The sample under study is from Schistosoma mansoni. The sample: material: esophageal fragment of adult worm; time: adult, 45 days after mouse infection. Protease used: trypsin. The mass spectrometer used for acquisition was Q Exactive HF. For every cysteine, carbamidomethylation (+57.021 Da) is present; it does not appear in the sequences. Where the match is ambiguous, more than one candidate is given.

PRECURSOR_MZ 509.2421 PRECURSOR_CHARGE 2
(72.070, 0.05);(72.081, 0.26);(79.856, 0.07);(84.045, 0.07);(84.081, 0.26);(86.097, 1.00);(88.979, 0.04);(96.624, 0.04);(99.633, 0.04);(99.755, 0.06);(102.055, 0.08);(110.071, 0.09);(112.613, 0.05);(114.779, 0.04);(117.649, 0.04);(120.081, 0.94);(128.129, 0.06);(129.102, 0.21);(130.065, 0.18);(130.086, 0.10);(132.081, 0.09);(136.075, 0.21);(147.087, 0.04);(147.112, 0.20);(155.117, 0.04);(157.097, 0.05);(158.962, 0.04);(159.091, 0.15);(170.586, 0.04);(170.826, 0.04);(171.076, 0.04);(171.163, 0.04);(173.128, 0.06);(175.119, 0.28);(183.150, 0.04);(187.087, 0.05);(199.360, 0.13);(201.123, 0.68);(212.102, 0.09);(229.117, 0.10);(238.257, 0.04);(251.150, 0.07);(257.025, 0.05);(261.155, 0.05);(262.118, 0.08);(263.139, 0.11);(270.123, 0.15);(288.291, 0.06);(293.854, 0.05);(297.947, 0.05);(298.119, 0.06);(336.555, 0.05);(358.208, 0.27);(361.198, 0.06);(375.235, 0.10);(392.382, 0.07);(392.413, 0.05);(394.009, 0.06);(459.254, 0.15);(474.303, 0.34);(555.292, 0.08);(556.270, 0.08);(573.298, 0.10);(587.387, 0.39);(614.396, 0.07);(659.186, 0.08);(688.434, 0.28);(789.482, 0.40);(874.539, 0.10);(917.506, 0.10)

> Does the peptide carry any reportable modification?
Yes. To be listed: cyclisation to pyroglutamate on the N-terminus.

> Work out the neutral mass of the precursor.
It comes to 1016.470 Da, via (m/z − 1.00728) × 2.

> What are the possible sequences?
[Gln->pyro-Glu]-QWFNTPNK (confidence 99%)

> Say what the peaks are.
a(1) at 84.045; imm K-17 at 84.081; imm F at 120.081; y(1)-18 at 129.102; y(1)-17 at 130.086; y(1) at 147.112; imm W at 159.091; y(2) at 261.155; a(2) at 270.123; b(2) at 298.119; y(3) at 358.208; y(4) at 459.254; y(5)-18 at 555.292; y(5)-17 at 556.270; y(5) at 573.298
Probable co-eluting peptide: DLTTIVLSR, 2+, precursor 509.30. Ions: y(1) at 175.119; b(2) at 229.117; y(3) at 375.235; y(4) at 474.303; y(5) at 587.387; y(6) at 688.434; y(7) at 789.482